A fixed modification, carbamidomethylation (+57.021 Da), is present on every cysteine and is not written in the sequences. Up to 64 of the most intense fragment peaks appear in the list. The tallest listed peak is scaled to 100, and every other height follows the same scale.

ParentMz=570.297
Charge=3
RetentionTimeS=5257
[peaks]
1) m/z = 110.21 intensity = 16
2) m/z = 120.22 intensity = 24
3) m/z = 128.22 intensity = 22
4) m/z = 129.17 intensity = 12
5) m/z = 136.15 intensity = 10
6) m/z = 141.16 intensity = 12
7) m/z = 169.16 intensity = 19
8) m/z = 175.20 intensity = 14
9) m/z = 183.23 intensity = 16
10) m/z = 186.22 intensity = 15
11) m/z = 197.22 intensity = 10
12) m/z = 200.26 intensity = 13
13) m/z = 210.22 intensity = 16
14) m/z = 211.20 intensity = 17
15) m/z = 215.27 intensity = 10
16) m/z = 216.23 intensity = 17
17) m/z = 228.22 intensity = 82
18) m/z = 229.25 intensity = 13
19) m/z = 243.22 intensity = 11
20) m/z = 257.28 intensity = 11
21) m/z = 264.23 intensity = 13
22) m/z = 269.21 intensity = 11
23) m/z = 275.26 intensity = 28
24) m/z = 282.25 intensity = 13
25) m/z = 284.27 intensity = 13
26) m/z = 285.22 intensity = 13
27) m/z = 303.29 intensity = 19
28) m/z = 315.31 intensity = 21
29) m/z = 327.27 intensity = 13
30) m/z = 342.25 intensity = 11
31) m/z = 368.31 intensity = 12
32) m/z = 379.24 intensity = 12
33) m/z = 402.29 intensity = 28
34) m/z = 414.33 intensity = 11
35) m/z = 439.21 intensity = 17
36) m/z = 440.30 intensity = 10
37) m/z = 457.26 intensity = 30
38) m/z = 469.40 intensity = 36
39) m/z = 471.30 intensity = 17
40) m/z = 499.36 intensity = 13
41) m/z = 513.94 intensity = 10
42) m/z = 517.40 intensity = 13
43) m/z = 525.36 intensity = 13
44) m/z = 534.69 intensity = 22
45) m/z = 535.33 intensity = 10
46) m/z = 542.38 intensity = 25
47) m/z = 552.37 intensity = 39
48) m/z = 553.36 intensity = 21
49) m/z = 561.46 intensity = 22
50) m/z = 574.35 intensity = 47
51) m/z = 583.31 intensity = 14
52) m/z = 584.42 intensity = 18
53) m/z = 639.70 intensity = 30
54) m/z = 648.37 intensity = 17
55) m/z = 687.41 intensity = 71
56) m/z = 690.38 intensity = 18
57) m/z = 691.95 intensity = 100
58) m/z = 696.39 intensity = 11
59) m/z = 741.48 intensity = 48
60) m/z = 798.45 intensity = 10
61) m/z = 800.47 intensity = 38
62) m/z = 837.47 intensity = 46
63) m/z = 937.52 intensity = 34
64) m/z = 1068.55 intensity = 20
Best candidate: (ac)-ANVSQVMHIIGDVAGR (confidence 80%)
Precursor neutral mass: 1707.869 Da
Identified fragments: 110.21 -> Imm-H | 175.20 -> y1 | 228.22 -> b2 | 303.29 -> y3 | 327.27 -> b3 | 402.29 -> y4 | 414.33 -> b4 | 469.40 -> y9(2+) | 517.40 -> y5 | 542.38 -> b5 | 574.35 -> y6 | 584.42 -> y11(2+) | 648.37 -> y12(2+) | 687.41 -> y7 | 691.95 -> y13(2+) | 741.48 -> y14(2+) | 798.45 -> y15(2+) | 800.47 -> y8 | 937.52 -> y9 | 1068.55 -> y10

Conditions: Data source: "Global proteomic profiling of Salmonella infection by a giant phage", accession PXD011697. Sample details: organism: Salmonella enterica serovar Typhimurium; material: cells; medium: M9CA medium with glucose. Protein cleavage by trypsin. The peptides were measured on Orbitrap Fusion Lumos. Low-resolution MS/MS; allow 0.5 m/z on fragment masses.